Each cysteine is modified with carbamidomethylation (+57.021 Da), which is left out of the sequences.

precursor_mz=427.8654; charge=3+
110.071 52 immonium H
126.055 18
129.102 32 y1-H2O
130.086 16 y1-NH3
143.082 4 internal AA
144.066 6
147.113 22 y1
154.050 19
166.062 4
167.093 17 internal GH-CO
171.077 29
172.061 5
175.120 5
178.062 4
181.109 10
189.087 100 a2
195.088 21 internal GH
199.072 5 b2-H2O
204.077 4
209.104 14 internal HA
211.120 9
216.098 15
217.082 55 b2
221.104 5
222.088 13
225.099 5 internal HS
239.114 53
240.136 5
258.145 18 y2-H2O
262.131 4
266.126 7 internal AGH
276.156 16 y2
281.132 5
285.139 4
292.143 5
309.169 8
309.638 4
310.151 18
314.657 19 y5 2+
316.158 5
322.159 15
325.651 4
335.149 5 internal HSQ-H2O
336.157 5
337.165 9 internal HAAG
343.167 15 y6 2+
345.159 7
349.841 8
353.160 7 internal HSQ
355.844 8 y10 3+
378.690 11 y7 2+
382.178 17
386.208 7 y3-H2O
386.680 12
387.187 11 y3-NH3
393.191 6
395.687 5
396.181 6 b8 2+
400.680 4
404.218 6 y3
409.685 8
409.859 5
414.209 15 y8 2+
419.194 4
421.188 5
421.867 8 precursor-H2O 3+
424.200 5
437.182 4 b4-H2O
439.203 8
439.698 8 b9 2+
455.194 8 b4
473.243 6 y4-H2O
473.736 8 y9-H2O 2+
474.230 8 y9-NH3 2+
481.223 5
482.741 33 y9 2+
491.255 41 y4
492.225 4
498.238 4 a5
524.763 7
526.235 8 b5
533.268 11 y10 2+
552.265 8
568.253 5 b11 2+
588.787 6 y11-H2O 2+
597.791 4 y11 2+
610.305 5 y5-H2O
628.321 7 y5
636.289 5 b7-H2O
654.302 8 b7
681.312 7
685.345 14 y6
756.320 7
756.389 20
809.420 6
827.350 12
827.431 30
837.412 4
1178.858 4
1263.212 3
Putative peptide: SETHAAGHSQEK
Estimated confidence: 99%
Chemical formula: C51H80N18O21
Calculated mass: 1280.5745 Da
Cleavages seen: 11 of 11
Neutral mass: 1280.574 Da

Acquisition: The sample was taken from Homo sapiens. Sample details: clinical group: histologically normal; time: adult; material: adrenal gland; extract: SDS-PAGE gel protein fractionation; method: gel fractionation, LTQ Orbitrap Elite; fraction: 15. The proteins had been digested by trypsin. Acquired with HCD fragmentation.